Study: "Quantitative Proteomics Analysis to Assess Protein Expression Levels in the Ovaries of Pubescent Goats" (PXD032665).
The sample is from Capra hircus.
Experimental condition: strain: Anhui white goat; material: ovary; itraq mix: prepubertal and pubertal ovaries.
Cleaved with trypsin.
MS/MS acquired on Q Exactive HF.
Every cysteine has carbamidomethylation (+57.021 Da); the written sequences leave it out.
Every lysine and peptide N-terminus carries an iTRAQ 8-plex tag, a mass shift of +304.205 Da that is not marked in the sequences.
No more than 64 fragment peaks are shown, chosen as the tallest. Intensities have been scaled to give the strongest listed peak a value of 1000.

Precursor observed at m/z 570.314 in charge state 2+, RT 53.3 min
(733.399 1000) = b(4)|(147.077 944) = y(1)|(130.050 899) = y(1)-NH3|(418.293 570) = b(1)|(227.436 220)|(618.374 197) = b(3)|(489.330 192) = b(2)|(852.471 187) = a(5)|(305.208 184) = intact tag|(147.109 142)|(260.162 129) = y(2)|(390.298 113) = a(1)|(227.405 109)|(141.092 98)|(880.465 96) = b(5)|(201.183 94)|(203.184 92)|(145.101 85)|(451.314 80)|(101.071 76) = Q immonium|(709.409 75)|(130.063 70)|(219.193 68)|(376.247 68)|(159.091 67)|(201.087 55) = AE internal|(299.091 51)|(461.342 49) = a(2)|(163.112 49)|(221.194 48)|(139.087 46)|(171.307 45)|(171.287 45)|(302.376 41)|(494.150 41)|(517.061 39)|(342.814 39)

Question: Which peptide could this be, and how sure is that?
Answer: LAEDFLQ
Reliability: confident
Could also be: none found

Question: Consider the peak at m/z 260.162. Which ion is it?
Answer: Assignment for m/z 260.162: y(2), i.e. the last 2 residues (LQ), charge 1+.

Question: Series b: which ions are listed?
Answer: b1, b2, b3, b4 and b5.